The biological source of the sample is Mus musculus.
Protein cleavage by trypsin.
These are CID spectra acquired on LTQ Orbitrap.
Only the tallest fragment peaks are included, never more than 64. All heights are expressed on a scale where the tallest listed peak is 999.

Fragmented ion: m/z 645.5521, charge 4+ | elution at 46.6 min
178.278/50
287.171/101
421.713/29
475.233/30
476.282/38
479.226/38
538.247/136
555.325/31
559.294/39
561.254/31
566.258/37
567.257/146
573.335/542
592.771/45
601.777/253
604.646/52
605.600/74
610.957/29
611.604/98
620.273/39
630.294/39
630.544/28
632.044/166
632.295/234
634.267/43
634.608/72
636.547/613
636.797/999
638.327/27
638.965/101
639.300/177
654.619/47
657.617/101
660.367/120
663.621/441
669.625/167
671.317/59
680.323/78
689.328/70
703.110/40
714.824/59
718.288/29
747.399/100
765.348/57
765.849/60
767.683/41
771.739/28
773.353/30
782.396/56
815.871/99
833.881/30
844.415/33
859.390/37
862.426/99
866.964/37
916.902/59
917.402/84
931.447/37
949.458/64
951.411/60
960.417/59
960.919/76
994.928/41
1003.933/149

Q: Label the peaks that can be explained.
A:
476.282 → y4
573.335 → y5
287.171 → y5++
660.367 → y6
747.399 → y7
862.426 → y8
949.458 → y9
475.233 → y9++
689.328 → y13++
421.713 → b8++
479.226 → b9++
566.258 → b11++
601.777 → b12++
714.824 → b14++
765.348 → b15++
815.871 → b16++
859.390 → b17++
916.902 → b18++
611.604 → b18+++
960.417 → b19++
1003.933 → b20++
669.625 → b20+++
773.353 → b23+++
555.325 → y5-H2O
844.415 → y8-H2O
931.447 → y9-H2O
680.323 → y13-H2O++
592.771 → b12-H2O++
951.411 → b19-H2O++
994.928 → b20-H2O++
765.849 → b15++ M+1
917.402 → b18++ M+1
960.919 → b19++ M+1

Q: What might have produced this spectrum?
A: KHTGM(ox)ASIDSSAPETTSDSSPTLSR (secure, 99%)

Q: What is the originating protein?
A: Zinc finger SWIM domain-containing protein 8 (Zswim8, Q3UHH1), residues 1139 to 1163.

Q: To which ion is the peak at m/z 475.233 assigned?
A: m/z 475.233 is labelled y9++, which refers to the last 9 residues (SDSSPTLSR), charge 2+.

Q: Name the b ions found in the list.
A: b8, b9, b11, b12, b14, b15, b16, b17, b18, b19, b20 and b23.